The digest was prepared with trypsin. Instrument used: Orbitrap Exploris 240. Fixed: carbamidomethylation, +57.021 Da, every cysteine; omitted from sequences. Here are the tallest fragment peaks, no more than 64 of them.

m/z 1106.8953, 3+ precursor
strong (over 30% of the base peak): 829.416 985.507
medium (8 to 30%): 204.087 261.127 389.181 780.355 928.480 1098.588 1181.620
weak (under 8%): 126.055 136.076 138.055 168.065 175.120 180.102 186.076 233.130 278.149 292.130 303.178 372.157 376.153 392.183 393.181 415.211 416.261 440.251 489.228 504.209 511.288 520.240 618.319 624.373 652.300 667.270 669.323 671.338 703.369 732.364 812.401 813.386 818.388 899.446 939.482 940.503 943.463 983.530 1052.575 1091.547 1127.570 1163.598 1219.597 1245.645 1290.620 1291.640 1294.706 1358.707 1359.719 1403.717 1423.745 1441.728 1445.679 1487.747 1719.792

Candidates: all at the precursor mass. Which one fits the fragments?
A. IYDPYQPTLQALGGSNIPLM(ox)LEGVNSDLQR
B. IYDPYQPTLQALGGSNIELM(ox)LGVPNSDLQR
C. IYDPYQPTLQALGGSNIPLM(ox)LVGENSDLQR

IYDPYQPTLQALGGSNIELM(ox)LGVPNSDLQR, choice B. Series b and y, matched ions: 14 for A, 20 for B and 14 for C.

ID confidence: 0.99
Fragment annotation:
* 175.120 = y1 +R
* 303.178 = y2 +Q
* 416.261 = y3 +L
* 618.319 = y5 +SD
* 732.364 = y6 +N
* 829.416 = y7 +P
* 415.211 = y7^2+
* 928.480 = y8 +V
* 985.507 = y9 +G
* 1098.588 = y10 +L
* 1358.707 = y12 +LM(ox)
* 1487.747 = y13 +E
* 392.183 = b3 +IYD
* 489.228 = b4 +P
* 652.300 = b5 +Y
* 780.355 = b6 +Q
* 1091.547 = b9 +PTL
* 1219.597 = b10 +Q
* 1290.620 = b11 +A
* 1403.717 = b12 +L
* 812.401 = y7-NH3
* 1181.620 = y11-CH4SO
* 1294.706 = y12-CH4SO
* 671.338 = y12-NH3^2+
* 1423.745 = y13-CH4SO
* 233.130 = internal LM(ox)-CO
* 261.127 = internal LM(ox)
* 292.130 = internal YQ
* 389.181 = internal PYQ
* 440.251 = internal QPTL
* 504.209 = internal DPYQ
* 511.288 = internal PTLQA
* 624.373 = internal PTLQAL
* 136.076 = imm Y
* 1359.719 = y12 isotope